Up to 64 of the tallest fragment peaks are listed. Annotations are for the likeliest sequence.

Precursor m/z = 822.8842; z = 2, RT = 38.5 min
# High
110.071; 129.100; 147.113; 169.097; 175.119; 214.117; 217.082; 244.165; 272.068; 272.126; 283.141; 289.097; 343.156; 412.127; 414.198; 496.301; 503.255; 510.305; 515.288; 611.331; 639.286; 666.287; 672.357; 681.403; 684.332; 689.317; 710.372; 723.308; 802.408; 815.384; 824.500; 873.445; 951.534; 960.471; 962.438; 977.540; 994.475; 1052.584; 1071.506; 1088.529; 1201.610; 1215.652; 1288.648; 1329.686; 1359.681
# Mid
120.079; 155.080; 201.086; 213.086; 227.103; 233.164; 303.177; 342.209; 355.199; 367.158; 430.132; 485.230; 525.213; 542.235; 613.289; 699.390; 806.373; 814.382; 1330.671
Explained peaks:
y1 +R	175.119
y2 +Q	303.177
y4 +AE	503.255
y6 +AD	689.317
y7 +I	802.408
y8 +A	873.445
y11 +LQT	1215.652
b2 +[Gln->pyro-Glu]-QC[Carbamidomethyl]	272.068
b4 +AS	430.132
b4-H2O	412.127
b5-H2O	525.213
prec-NH3^2	814.382
Sequence: [Gln->pyro-Glu]-QC[Carbamidomethyl]ASLQTAIADAEQR - 99%
Formula: C66H109N21O26S | Precursor mass error: -2.1 ppm | Matched intensity: 18% | Backbone bonds with an ion: 8 of 14 | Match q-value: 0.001 | Species: Bos taurus

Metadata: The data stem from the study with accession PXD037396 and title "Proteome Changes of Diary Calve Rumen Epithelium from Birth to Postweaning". The sample under study is from Bos taurus. Experimental condition: strain: Holstein; material: rumen epithelium. Proteins were subjected to digestion with trypsin. Precursors were fragmented using HCD; instrument: Q Exactive HF.